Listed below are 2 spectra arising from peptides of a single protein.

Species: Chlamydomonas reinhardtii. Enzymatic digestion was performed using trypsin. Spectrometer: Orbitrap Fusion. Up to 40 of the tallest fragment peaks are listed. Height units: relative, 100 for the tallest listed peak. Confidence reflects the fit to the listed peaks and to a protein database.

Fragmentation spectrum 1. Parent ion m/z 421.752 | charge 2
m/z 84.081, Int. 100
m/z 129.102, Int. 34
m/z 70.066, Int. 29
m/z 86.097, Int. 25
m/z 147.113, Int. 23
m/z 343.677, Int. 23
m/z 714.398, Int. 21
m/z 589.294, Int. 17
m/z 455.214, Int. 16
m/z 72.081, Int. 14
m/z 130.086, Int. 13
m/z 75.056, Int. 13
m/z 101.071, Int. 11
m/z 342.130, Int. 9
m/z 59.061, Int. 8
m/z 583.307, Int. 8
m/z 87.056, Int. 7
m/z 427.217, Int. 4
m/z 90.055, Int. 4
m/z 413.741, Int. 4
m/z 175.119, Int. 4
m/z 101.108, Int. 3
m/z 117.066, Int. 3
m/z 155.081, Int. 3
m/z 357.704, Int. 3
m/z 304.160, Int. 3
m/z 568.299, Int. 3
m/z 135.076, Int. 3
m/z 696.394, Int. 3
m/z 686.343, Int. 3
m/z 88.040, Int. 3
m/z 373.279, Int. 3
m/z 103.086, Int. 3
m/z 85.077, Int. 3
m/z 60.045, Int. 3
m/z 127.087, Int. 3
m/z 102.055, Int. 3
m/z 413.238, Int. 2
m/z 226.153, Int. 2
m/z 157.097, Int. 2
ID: KPEDIIK
ID confidence: 0.98
Competing matches: none in contention
Ions assigned: 84.081 -> immonium K-NH3, 129.102 -> y1-H2O+, 70.066 -> immonium P, 86.097 -> immonium L/I, 147.113 -> y1+, 714.398 -> y6+, 455.214 -> int PEDI, 130.086 -> y1-NH3+, 342.130 -> int PED, 583.307 -> b5+, 101.108 -> a1+, 357.704 -> y6++, 568.299 -> int PEDII, 696.394 -> b6+, 88.040 -> immonium D, 373.279 -> y3+, 102.055 -> immonium E, 413.238 -> precursor-NH3++, 226.153 -> b2+

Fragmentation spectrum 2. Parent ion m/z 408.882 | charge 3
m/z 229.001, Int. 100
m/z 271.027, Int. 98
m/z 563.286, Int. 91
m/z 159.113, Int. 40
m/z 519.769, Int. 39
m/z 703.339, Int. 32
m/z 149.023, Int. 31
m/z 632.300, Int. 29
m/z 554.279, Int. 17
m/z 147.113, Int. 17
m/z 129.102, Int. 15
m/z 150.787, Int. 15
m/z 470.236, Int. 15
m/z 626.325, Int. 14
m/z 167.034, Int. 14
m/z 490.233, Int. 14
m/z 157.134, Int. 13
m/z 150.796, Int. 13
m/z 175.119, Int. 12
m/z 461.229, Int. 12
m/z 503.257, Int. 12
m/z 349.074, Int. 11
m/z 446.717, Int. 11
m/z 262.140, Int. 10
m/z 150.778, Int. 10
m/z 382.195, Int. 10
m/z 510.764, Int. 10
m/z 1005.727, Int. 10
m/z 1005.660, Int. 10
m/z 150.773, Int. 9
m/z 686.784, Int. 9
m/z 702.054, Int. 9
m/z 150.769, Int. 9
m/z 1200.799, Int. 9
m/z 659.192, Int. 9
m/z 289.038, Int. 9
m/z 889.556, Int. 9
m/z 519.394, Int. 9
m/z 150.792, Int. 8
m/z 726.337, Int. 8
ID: VSVGRPEHTDK
ID confidence: 0.99
Competing matches: none in contention
Ions assigned: 563.286 -> y10++, 159.113 -> a2+, 519.769 -> y9++, 554.279 -> y10-H2O++, 147.113 -> y1+, 129.102 -> y1-H2O+, 470.236 -> y8++, 461.229 -> y8-H2O++, 262.140 -> y2+, 510.764 -> y9-H2O++, 726.337 -> y6+

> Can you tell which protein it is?
histidinol-phosphate transaminase (CHLRE_16g672385v5, A8J3D3).

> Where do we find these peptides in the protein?
KPEDIIK (43-49), VSVGRPEHTDK (355-365).

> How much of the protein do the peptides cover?
Coverage by residue: 18 of 373 (5%).